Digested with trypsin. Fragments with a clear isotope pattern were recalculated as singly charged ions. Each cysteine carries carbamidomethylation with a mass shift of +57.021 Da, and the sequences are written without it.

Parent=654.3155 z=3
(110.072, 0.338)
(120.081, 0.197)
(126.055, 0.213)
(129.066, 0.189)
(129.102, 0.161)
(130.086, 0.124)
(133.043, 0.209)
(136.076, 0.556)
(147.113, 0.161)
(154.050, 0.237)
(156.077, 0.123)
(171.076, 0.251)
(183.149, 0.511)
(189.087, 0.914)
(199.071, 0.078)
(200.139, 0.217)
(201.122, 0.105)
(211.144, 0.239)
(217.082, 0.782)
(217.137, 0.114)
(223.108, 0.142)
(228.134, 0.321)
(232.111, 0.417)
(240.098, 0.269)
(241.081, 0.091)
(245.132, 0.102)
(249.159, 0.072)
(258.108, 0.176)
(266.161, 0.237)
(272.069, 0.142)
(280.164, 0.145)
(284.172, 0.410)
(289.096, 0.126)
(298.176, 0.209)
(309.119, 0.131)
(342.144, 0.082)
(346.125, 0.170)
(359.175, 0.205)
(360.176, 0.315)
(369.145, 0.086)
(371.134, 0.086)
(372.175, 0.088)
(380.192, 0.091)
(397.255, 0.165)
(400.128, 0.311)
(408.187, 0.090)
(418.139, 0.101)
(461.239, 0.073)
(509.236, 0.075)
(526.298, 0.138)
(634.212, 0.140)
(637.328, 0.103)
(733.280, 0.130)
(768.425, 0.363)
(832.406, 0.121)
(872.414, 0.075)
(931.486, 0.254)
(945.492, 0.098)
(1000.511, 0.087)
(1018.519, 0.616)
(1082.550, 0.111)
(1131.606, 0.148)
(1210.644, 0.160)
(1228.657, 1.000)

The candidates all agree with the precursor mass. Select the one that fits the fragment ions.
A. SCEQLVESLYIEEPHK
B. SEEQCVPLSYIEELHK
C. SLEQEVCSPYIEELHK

Answer: B (SEEQCVPLSYIEELHK).

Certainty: 99%
Marked peaks: 110.072 (H immonium), 129.102 (y1-H2O), 130.086 (y1-NH3), 133.043 (C(cam) immonium), 136.076 (Y immonium), 147.113 (y1), 183.149 (internal PL-CO), 189.087 (a2), 199.071 (b2-H2O), 201.122 (internal LS), 211.144 (internal PL), 217.082 (b2), 240.098 (internal EQ-H2O), 258.108 (internal EQ), 266.161 (y2-H2O), 280.164 (internal PLS-H2O), 284.172 (y2), 289.096 (internal QC), 298.176 (internal PLS), 346.125 (b3), 372.175 (internal IEE), 380.192 (internal ELH), 397.255 (y3), 400.128 (internal EQC-H2O), 418.139 (internal EQC), 461.239 (internal PLSY), 509.236 (internal EELH), 526.298 (y4), 634.212 (b5), 637.328 (y5-H2O), 733.280 (b6), 768.425 (y6), 931.486 (y7), 1000.511 (y8-H2O), 1018.519 (y8), 1131.606 (y9), 1210.644 (y10-H2O), 1228.657 (y10)